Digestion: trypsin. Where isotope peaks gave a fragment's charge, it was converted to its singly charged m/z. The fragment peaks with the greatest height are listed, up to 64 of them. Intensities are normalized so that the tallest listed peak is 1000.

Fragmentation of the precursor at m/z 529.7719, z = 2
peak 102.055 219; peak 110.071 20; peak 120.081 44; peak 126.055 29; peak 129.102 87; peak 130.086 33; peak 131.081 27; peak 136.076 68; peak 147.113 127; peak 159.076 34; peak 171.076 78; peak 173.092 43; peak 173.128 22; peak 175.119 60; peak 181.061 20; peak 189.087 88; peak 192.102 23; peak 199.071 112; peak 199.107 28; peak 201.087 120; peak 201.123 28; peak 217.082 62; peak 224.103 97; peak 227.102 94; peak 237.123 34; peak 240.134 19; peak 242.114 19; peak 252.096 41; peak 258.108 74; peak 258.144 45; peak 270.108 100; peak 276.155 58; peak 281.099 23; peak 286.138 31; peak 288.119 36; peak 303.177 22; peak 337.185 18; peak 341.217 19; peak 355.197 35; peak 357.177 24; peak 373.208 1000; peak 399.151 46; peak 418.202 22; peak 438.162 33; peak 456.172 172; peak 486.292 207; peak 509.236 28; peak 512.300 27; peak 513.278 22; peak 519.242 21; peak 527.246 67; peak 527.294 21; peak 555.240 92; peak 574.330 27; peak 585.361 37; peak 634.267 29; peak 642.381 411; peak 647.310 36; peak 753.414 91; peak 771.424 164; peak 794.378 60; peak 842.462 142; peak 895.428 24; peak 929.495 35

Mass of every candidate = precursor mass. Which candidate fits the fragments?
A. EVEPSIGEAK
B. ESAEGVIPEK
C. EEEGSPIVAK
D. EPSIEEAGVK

ESAEGVIPEK, option B.

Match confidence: 0.99
Fragment annotation: 102.06 a1, 129.10 y1-H2O, 130.09 y1-NH3, 131.08 internal SA-CO, 147.11 y1, 159.08 internal SA, 173.09 internal AE-CO, 189.09 a2, 199.07 b2-H2O, 199.11 internal PE-CO, 201.09 internal AE, 217.08 b2, 227.10 internal PE, 258.11 internal AEG, 258.14 y2-H2O, 270.11 b3-H2O, 276.16 y2, 286.14 internal EGV, 288.12 b3, 355.20 y3-H2O, 357.18 internal AEGV, 373.21 y3, 399.15 b4-H2O, 456.17 b5-H2O, 486.29 y4, 555.24 b6-H2O, 585.36 y5, 642.38 y6, 753.41 y7-H2O, 771.42 y7, 842.46 y8, 929.50 y9